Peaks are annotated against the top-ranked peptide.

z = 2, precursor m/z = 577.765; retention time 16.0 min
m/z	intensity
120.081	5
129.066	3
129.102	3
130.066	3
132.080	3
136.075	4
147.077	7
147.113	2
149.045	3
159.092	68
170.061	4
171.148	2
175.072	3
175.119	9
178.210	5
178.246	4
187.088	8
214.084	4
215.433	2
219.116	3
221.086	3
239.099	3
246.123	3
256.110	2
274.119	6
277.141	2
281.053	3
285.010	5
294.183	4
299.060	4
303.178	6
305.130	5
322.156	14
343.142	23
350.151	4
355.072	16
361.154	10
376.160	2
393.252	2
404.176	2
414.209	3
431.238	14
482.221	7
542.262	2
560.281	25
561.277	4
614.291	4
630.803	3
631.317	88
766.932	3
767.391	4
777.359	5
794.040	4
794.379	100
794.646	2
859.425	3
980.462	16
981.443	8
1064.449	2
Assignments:
y1: 175.119
y2: 303.178
y3: 431.238
y4: 560.281
y5: 631.317
y6: 794.379
y7: 980.462
b2: 175.072
b3: 361.154
y3-NH3: 414.209
y5-NH3: 614.291
y6-NH3: 777.359
y7-NH3^2: 482.221
b3-H2O: 343.142
a2: 147.077
SW-CO internal: 246.123
SW-H2O internal: 256.110
SW internal: 274.119
WY-CO internal: 322.156
WY internal: 350.151
imm Y: 136.075
imm W: 159.092
Candidate peptides: {"SSWYAEQQR": "firm"}
Modified residues: none
Calculated mass: 1153.5152 Da
Bond coverage: 7 of 8
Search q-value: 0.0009
From protein: Uncharacterized protein (I4F81_005570, A0ACC3BYQ3)
Observed mass: 1153.515 Da
Termini: one end was not made by the enzyme

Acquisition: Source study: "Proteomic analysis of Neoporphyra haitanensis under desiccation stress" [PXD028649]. Sample origin: Pyropia haitanensis. Conditions of this sample: material: thalli; treatment: hydrated (control). The protein sample was treated with trypsin for digestion. Fragmentation by HCD; spectra measured on Orbitrap Fusion Lumos.